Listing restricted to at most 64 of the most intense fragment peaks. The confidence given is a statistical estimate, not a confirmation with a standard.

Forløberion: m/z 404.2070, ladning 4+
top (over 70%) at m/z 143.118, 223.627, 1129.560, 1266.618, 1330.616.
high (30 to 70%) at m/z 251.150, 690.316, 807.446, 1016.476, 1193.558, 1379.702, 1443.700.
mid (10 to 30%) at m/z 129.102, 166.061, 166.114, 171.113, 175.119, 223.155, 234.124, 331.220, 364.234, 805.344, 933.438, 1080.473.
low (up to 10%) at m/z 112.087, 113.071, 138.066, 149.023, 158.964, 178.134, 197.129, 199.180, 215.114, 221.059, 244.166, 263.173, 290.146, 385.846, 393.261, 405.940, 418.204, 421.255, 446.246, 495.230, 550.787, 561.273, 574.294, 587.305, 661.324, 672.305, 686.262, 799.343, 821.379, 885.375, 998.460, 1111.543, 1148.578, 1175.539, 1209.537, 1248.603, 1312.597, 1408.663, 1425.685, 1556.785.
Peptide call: GLLHIM(ox)KDEDDRR 99%
Modifications: oxidation on M6; Formula: C66H112N22O23S; Precursor error: -0.2 ppm; Matched intensity: 84%; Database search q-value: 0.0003; From protein: Vacuolar iron transporter family protein (NCAV_0720, A0A2K5AQH0); Residues: 109-121; Taxon: Candidatus Nitrosocaldus; Precursor neutral mass: 1612.799 Da
Peak identities: y(9)-CH4SO at 1129.56; a(2) at 143.12; y(10) at 1330.62; y(10)-CH4SO at 1266.62; y(3)++ at 223.63; y(9) at 1193.56; y(11) at 1443.70; LH internal at 251.15; y(11)-CH4SO at 1379.70; y(8)-CH4SO at 1016.48; y(5) at 690.32; y(8) at 1080.47; y(2)++ at 166.11; LH-CO internal at 223.16; y(1) at 175.12; y(7) at 933.44; y(6) at 805.34; b(2) at 171.11; LLH internal at 364.23; y(2) at 331.22; y(10)-H2O at 1312.60; y(9)-H2O at 1175.54; y(11)-H2O at 1425.69; y(4) at 561.27; y(5)-H2O at 672.31; y(12) at 1556.79; y(3)-NH3++ at 215.11; b(4) at 421.26; y(3) at 446.25; a(4) at 393.26; imm. R-NH3 at 112.09

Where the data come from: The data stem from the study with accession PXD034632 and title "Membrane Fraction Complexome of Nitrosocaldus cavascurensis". Biological source: Candidatus Nitrosocaldus cavascurensis. The study investigates the subunit composition of the archaeal ammonia monooxygenase (AMO) complex using blue-native PAGE complexome profiling of membrane protein complexes. This dataset covers the thermophilic ammonia-oxidizing archaeon Nitrosocaldus cavascurensis, grown as a bioreactor batch culture; selected gel bands from one membrane preparation were analysed by mass spectrometry. Sample conditions: material: cell membrane fraction; medium: freshwater medium with 1 mM ammonium chloride and 1 mM pyruvate; setting: bioreactor batch culture at 68 °C, pH 7.0; extract: n-dodecyl-beta-D-maltoside solubilized membrane proteins, blue-native PAGE gel bands. The enzyme used for digestion was trypsin. The experiment used Q Exactive HF as its mass spectrometer. Fragment peaks have been charge-reduced to 1+ wherever their charge could be determined.